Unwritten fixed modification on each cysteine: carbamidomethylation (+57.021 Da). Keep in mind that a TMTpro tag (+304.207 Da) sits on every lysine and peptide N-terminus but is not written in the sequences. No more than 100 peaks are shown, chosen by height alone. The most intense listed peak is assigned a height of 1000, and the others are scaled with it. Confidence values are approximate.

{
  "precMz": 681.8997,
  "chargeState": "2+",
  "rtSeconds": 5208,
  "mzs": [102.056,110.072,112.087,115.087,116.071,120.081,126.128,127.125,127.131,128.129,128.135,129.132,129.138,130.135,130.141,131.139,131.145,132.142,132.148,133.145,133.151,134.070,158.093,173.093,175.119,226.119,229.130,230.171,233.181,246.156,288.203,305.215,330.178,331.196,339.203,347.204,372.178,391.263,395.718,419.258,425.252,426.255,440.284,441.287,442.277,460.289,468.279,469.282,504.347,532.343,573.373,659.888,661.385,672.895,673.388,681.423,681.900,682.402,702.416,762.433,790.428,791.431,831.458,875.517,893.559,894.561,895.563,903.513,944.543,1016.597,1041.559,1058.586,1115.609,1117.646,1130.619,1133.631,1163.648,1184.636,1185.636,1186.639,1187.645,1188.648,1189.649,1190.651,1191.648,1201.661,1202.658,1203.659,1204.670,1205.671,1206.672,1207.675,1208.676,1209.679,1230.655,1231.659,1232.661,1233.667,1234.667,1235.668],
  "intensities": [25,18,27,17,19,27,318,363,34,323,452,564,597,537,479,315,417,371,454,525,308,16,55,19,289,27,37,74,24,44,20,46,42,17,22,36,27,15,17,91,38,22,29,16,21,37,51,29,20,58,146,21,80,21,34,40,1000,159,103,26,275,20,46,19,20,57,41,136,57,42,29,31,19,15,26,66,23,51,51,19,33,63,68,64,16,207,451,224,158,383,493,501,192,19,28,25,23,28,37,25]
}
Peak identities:
681.900  prec^2
129.138  reporter
129.132  reporter
130.135  reporter
133.145  reporter
130.141  reporter
132.148  reporter
128.135  reporter
131.145  reporter
132.142  reporter
127.125  reporter
128.129  reporter
126.128  reporter
131.139  reporter
133.151  reporter
175.119  y1
790.428  b4
682.402  prec^2 iso1
573.373  y5
903.513  b5
702.416  y6
419.258  b1
661.385  b3
532.343  b2
944.543  y8
158.093  y1-17
305.215  cleaved tag
831.458  y7
246.156  y2
1016.597  b6
330.178  y3-17
460.289  y4
229.130  y2-17
347.204  y3
127.131  reporter
673.388  prec-17^2
112.087  imm R-17
372.178  IEE internal
762.433  a4
102.056  imm E
442.277  y4-18
672.895  prec-18^2
791.431  b4 iso1
504.347  a2
875.517  a5
391.263  a1
1117.646  b7
Proposed peptide: NIEEILTAR
Estimated confidence: almost certain
Modified residues: only the fixed ones | Monoisotopic mass: 1361.7839 Da | Mass error: +0.7 ppm | Bonds covered: 8 of 8 | Protein: DNL-type zinc finger protein (DNLZ, Q5SXM8) | Taxon: Homo sapiens | Measured neutral mass: 1361.785 Da | Residues whose order the peaks leave open: none

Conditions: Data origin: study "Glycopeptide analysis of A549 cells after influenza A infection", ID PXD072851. Peptides were generated by digestion with trypsin. Fragmentation = HCD.